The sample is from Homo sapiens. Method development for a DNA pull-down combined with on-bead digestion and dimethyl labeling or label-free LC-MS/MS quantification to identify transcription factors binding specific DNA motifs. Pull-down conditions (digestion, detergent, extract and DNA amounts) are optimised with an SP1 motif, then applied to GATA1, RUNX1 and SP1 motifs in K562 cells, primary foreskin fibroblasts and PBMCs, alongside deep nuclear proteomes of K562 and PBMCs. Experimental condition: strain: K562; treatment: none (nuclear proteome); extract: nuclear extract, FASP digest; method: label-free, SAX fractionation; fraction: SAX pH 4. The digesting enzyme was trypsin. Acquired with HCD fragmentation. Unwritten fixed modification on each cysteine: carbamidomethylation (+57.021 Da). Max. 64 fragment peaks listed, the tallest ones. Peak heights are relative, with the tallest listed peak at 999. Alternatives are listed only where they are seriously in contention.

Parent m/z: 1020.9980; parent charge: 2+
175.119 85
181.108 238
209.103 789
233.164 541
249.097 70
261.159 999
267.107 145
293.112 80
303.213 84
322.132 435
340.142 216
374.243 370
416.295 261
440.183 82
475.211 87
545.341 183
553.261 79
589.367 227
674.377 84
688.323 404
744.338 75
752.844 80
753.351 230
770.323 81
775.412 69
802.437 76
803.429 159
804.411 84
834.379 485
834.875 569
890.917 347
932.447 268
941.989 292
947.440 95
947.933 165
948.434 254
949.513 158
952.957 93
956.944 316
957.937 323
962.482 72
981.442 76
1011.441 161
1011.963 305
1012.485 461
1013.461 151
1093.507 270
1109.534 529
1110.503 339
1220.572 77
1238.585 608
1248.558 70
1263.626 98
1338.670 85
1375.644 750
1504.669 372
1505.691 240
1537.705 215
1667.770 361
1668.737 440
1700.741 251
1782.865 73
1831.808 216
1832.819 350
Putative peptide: FLIYEHECFQEELRK, 99%
Modifications: only the fixed ones
Calculated monoisotopic mass: 2039.9775 Da
Intensity explained: 55%
Bonds covered: 13 of 14
Species: Homo sapiens
Fragment assignments: {"303.21": "y2", "416.30": "y3", "545.34": "y4", "674.38": "y5", "802.44": "y6", "949.51": "y7", "1109.53": "y8", "1238.59": "y9", "1375.64": "y10", "688.32": "y10^2", "1504.67": "y11", "752.84": "y11^2", "1667.77": "y12", "834.38": "y12^2", "890.92": "y13^2", "261.16": "b2", "374.24": "b3", "932.45": "b7", "947.93": "b14^2", "1220.57": "y9-H2O", "744.34": "y11-NH3^2", "233.16": "a2", "1012.49": "prec-NH3^2", "249.10": "int EH-H2O", "267.11": "int EH", "293.11": "int YE", "834.88": "y12^2+i", "948.43": "b14^2+i"}
Likely also present: HAMYCNGLMEEDTVLTR/2 at m/z 1020.45, with y1 175.12, b2 209.10, b3 340.14, y5 589.37, y8 962.48, y11 1263.63, y15 1831.81